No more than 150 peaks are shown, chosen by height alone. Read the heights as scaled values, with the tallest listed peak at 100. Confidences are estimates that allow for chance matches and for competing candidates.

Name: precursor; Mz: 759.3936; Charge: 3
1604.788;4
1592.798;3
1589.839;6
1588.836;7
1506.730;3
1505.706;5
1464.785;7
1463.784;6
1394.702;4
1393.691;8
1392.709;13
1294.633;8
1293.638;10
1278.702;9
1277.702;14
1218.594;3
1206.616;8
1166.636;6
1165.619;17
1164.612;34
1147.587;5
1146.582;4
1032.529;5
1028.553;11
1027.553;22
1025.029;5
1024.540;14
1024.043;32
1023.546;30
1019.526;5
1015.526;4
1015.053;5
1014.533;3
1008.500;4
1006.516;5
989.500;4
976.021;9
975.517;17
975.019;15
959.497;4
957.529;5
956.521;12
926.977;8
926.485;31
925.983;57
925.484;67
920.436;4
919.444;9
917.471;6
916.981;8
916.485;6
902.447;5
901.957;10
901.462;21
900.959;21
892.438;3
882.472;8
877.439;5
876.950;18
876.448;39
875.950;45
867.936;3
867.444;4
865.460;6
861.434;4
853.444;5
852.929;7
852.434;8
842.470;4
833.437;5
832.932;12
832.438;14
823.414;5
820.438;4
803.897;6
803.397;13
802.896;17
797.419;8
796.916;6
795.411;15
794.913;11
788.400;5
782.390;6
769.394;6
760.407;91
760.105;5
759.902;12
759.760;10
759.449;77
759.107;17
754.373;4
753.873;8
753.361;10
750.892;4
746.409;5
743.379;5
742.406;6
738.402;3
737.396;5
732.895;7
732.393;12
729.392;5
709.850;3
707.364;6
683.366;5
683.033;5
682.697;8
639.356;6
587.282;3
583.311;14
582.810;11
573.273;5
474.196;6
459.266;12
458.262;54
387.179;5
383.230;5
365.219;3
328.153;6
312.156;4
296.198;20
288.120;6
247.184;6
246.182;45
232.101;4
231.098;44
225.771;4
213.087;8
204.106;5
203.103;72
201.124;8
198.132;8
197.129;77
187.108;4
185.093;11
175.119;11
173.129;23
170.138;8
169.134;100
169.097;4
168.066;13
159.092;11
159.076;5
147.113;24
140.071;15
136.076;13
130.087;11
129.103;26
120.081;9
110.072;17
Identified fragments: {"147.113": "y1", "246.182": "y2", "458.262": "y4", "729.392": "y6", "842.470": "y7", "956.521": "y8", "1027.553": "y9", "1164.612": "y10", "582.810": "y10(2+)", "1277.702": "y11", "639.356": "y11(2+)", "1463.784": "y12", "732.393": "y12(2+)", "796.916": "y13(2+)", "832.438": "y14(2+)", "875.950": "y15(2+)", "925.484": "y16(2+)", "975.019": "y17(2+)", "1023.546": "y18(2+)", "682.697": "y18(3+)", "231.098": "b2", "328.153": "b3", "129.103": "y1-18", "130.087": "y1-17", "1147.587": "y10-17", "788.400": "y13-17(2+)", "867.444": "y15-17(2+)", "916.485": "y16-18(2+)", "1014.533": "y18-18(2+)", "213.087": "b2-18", "900.959": "b16-18(2+)", "203.103": "a2", "159.076": "internal-SA", "169.097": "internal-VS-18", "169.134": "internal-PV-28", "187.108": "internal-VS", "197.129": "internal-PV", "288.120": "internal-SAE", "296.198": "internal-PVV", "312.156": "internal-PDV", "383.230": "internal-PVVS", "474.196": "internal-SAEW", "583.311": "internal-PVVSAE", "110.072": "imm(H)", "159.092": "imm(W)", "170.138": "internal-PV-28 13C", "198.132": "internal-PV 13C", "204.106": "a2 13C", "232.101": "b2 13C", "247.184": "y2 13C", "459.266": "y4 13C", "683.033": "y18(3+) 13C", "683.366": "y18(3+) 13C2", "732.895": "y12(2+) 13C", "797.419": "y13(2+) 13C", "832.932": "y14(2+) 13C", "833.437": "y14(2+) 13C2", "876.448": "y15(2+) 13C", "876.950": "y15(2+) 13C2", "901.462": "b16-18(2+) 13C", "901.957": "b16-18(2+) 13C2", "916.981": "y16-18(2+) 13C", "925.983": "y16(2+) 13C", "926.485": "y16(2+) 13C2", "957.529": "y8 13C", "975.517": "y17(2+) 13C", "976.021": "y17(2+) 13C2", "1024.043": "y18(2+) 13C", "1024.540": "y18(2+) 13C2", "1028.553": "y9 13C", "1165.619": "y10 13C", "1278.702": "y11 13C", "1464.785": "y12 13C"}
Putative IDs: {"TEPVVSAEWLHANLRDPDVK": "very strong, 99%"}
Calculated monoisotopic mass: 2275.1597 Da | Error: -0.3 ppm | Cleavages seen: 16 of 19 | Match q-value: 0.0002

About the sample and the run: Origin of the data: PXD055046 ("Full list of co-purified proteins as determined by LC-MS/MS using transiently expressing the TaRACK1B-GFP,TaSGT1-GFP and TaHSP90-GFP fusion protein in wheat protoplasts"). organism=Triticum aestivum. The sample: material: protoplasts; genotype: transient expression of TaSGT1-GFP; treatment: bait TaSGT1-GFP; time: 16 h after transfection; extract: immunoprecipitation eluate. Enzyme: trypsin. The experiment used HCD for fragmentation.